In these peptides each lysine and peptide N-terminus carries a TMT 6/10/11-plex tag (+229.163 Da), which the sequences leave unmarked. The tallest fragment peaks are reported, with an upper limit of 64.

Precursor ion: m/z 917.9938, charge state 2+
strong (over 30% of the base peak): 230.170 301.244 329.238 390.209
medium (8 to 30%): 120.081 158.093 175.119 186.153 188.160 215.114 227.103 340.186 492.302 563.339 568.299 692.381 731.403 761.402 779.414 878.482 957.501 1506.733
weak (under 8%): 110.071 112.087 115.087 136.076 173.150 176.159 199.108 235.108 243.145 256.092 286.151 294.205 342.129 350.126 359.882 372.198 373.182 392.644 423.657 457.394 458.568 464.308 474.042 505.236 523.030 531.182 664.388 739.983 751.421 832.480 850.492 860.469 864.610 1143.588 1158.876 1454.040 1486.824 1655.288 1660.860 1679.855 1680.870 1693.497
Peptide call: VYAESVPELLDSAGR
Estimated confidence: almost certain
Modified residues: only the fixed ones
Error: +3.0 ppm
Matched intensity: 80%
Cleavages seen: 10 of 14
Protein match: Leucine aminopeptidase (KIW84_066456, A0A9D4WFU1)
Position in protein: 221-235
Taxon: Pisum sativum
Observed mass: 1833.973 Da
Peaks accounted for: {"112.087": "imm(R-NH3)", "136.076": "imm(Y)", "158.093": "y1-NH3", "175.119": "y1", "199.108": "internal PE-CO", "215.114": "y2-NH3", "227.103": "internal PE", "230.170": "cleaved tag", "235.108": "internal YA", "286.151": "y3-NH3", "301.244": "a1", "329.238": "b1", "340.186": "internal PEL", "372.198": "y4-H2O", "373.182": "y4-NH3", "390.209": "y4", "464.308": "a2", "492.302": "b2", "505.236": "y5", "563.339": "b3", "568.299": "internal PELLD", "664.388": "a4", "692.381": "b4", "731.403": "y7", "751.421": "a5", "761.402": "b5-H2O", "779.414": "b5", "850.492": "a6", "860.469": "b6-H2O", "878.482": "b6", "957.501": "y9", "1506.733": "y14", "1660.860": "b14"}

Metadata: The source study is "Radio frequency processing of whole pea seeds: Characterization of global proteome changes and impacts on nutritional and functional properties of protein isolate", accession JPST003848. Biological source: Lathyrus oleraceus subsp. oleraceus. Sample details: material: seed protein isolate. Proteolysis: trypsin. Acquisition: HCD on Q Exactive.